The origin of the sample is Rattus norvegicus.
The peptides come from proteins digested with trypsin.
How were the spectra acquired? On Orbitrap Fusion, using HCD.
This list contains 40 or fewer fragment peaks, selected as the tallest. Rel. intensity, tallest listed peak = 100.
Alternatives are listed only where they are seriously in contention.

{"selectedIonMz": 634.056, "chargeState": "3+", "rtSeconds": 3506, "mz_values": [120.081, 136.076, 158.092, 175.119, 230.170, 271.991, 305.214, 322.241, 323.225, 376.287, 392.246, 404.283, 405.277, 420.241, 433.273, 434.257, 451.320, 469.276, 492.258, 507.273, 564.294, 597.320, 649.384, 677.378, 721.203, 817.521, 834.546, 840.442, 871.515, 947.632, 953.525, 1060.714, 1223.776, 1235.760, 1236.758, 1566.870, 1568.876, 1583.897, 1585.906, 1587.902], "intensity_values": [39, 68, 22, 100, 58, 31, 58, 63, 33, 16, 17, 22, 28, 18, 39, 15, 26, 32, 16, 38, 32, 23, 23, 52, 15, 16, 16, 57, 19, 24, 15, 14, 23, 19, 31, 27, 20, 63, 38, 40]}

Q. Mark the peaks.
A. 175.119: y(1) | 136.076: immonium Y | 305.214: intact tag | 840.442: b(5) | 677.378: b(4) | 507.273: b(2) | 564.294: b(3) | 947.632: y(5) | 1223.776: y(7) | 649.384: a(4) | 158.092: y(1)-NH3 | 392.246: b(1) | 817.521: y(4)-NH3 | 834.546: y(4) | 953.525: b(6) | 1060.714: y(6)

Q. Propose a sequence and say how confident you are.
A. {"(tmtpro)-SDGIYIINLK(tmtpro)R": "99%"}

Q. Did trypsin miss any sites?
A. 1, C-terminal to K10.